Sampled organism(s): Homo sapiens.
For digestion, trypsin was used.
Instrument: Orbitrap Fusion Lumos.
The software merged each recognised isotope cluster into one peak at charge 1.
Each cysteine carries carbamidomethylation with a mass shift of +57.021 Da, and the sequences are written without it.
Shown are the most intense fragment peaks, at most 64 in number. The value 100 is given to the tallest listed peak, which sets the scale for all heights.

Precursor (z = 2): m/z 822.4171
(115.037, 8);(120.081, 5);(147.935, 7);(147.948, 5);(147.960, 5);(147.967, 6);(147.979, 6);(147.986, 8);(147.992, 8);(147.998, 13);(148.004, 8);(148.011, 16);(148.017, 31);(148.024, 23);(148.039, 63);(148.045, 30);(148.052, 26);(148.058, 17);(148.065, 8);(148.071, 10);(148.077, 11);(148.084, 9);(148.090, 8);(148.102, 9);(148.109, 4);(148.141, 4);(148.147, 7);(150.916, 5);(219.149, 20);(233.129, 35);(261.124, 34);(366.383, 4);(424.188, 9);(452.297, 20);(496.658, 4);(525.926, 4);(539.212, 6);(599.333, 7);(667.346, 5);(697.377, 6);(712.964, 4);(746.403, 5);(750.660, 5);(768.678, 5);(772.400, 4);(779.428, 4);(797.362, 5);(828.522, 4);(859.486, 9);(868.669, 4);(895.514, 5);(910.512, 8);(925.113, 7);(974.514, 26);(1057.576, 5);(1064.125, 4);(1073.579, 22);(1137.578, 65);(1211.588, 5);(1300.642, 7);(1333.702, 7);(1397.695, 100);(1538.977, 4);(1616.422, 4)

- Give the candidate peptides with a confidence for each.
  FVPYYDLFM(ox)PSLK(+8) [secure]

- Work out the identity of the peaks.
  - y4, 452.30
- y5, 599.33
- y6, 746.40
- y7, 859.49
- y8, 974.51
- y9, 1137.58
- y10, 1300.64
- y11, 1397.70
- y8-CH4SO, 910.51
- y9-CH4SO, 1073.58
- y11-CH4SO, 1333.70
- a2, 219.15
- internal-PYY, 424.19
- internal-PYYD, 539.21
- imm F, 120.08

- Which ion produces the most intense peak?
  Peak m/z 1397.695 -> y11: the last 11 residues (PYYDLFMPSLK), charge 1+.

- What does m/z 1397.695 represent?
  The m/z 1397.695 peak is y11, meaning the last 11 residues (PYYDLFMPSLK), charge 1+.